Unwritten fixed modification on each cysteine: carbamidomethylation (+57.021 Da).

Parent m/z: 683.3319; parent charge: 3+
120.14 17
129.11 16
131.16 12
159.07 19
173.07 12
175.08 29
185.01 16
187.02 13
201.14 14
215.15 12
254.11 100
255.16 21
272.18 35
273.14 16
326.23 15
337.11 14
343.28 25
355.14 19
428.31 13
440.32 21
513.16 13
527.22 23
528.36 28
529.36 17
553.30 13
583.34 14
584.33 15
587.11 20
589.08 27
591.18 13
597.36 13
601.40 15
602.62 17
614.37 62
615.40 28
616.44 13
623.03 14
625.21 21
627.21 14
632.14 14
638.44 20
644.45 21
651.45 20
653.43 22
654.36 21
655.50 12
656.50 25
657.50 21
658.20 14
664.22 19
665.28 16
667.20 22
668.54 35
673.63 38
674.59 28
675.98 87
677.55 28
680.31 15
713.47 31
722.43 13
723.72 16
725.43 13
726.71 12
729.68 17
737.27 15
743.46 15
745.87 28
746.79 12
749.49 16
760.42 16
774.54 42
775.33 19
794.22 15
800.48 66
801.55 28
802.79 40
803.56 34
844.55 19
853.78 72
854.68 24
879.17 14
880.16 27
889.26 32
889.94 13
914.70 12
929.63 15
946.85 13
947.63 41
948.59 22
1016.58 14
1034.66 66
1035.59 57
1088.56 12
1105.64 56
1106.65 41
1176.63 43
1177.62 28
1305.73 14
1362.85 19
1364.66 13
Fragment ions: y_1+ +R (175.08), y_3+ +QH (440.32), y_4+ +S (527.22), y_5+ +S (614.37), y_6+ +V (713.47), y_7+ +S (800.48), y_8+ +F (947.63), y_9+ +S (1034.66), y_10+ +A (1105.64), y_10++ (553.30), y_11+ +A (1176.63), y_11++ (589.08), y_12+ +E (1305.73), y_12++ (653.43), y_13+ +G (1362.85), y_15++ +GA (745.87), y_16++ +G (774.54), y_17++ +G (802.79), y_18++ +T (853.78), y_19++ +A (889.26), b_2+ +AS (159.07), b_3+ +L (272.18), b_4+ +A (343.28), b_10+ (743.46), b_16++ (668.54), y_9-H2O+ (1016.58), y_10-NH3+ (1088.56), b_10-H2O+ (725.43), a_2+ (131.16), b_8-H2O+ or y_5-NH3+ (597.36), p-H2O+++ (677.55), imm. F (120.14), y_7+ isotope (801.55), y_8+ isotope (948.59), y_10+ isotope (1106.65), y_11+ isotope (1177.62)
Top candidate: ASLATGGGAGEAASFSVSSQHR
Est. probability: 99%
Next best: n/a
Modifications: none | Molecular formula: C84H134N28O32 | Cleavages seen: 18 of 21 | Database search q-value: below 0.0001 | From protein: Centrosomal protein of 44 kDa (TGME49_313790, S8G2T0) | Observed mass: 2046.974 Da | Order taken from the database: A1-S2, G8-A9, Q20-H21

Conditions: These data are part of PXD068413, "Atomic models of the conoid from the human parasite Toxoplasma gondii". This sample is of Toxoplasma gondii origin. The digesting enzyme was trypsin. Spectrometer: Orbitrap Eclipse. Low-resolution MS/MS; allow 0.5 m/z on fragment masses.